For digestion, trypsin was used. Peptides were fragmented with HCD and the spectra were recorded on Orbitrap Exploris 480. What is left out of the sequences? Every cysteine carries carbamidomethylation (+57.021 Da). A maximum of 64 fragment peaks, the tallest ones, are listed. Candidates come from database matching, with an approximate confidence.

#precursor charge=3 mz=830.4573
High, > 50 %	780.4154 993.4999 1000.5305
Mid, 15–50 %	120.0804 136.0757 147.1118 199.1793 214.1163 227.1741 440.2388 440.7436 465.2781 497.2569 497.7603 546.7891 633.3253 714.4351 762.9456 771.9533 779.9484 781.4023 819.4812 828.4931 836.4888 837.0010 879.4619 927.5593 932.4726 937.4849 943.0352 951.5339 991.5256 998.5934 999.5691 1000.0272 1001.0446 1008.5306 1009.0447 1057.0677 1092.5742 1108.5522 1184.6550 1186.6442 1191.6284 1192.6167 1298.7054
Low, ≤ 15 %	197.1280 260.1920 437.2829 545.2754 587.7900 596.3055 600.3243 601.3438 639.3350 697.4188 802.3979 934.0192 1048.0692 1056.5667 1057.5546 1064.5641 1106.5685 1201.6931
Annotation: y1 +K at 147.1118, y2 +I at 260.1920, y8 at 927.5593, y9 +A at 998.5934, y11 +GE at 1184.6550, y12 +N at 1298.7054, b5 at 633.3253, b6 +F at 780.4154, b7 +V at 879.4619, b7^2 at 440.2388, b8 +N at 993.4999, b8^2 at 497.2569, b9 +V at 1092.5742, b9^2 at 546.7891, b10 +V at 1191.6284, b2-17^2 at 120.0804, b20-18^2 at 1106.5685, imm(Y) at 136.0757, b7^2 13C at 440.7436, b8^2 13C at 497.7603
Interpretation: RVVYDFVNVVNGEANLQQALIK - 99%
Modified residues: none
Error: +2.5 ppm
Explained intensity: 41%
Observed mass: 2488.350 Da
Residues the ladder does not order: R1-D5, G12-E13, N15-L20